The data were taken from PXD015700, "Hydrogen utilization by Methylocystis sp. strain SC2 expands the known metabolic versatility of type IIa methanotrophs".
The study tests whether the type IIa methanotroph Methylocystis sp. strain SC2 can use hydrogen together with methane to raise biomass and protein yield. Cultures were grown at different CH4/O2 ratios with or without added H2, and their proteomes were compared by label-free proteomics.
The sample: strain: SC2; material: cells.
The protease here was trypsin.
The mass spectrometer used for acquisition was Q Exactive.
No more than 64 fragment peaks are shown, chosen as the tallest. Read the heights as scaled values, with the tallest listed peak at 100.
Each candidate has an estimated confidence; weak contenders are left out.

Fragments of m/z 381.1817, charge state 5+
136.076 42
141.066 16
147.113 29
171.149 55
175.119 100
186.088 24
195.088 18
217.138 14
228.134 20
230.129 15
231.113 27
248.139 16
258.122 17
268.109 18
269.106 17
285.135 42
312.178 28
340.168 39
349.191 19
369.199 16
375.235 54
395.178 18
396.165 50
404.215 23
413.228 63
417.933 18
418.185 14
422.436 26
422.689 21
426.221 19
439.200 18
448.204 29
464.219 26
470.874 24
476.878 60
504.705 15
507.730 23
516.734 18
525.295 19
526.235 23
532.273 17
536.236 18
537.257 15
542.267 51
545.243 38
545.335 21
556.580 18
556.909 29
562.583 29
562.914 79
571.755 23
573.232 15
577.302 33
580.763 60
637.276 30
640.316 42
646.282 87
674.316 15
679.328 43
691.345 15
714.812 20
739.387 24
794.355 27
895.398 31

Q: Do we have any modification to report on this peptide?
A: Modifications to report: none.

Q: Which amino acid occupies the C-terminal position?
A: The residue is arginine (R).

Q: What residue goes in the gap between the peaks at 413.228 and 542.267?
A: The gap comes to 129.039. The residue that fits is glutamate (E), residue mass 129.043.

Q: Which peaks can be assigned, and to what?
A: y1 175.119 | y2 312.178 | y3 413.228 | y4 542.267 | y5 679.328 | y5(2+) 340.168 | y6 794.355 | y7 895.398 | y7(2+) 448.204 | y8(2+) 516.734 | y9(2+) 545.243 | y10(2+) 580.763 | y11(2+) 646.282 | y12(2+) 714.812 | y12(3+) 476.878 | y7-H2O(2+) 439.200 | y8-H2O(2+) 507.730 | y9-H2O(2+) 536.236 | y10-H2O(2+) 571.755 | y11-H2O(2+) 637.276 | a2 171.149 | int GH 195.088 | int VQ 228.134 | int HM 269.106 | int FH 285.135

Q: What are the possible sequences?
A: VVQFHMAGHTDHETHR
Confidence in the match: 99%
Alternatives: none in contention
Probable co-eluting peptide: ANIDAMK (2+), giving y1 147.113 | b2 186.088 | y3 349.191 | y4 464.219 | y5 577.302 | y6 691.345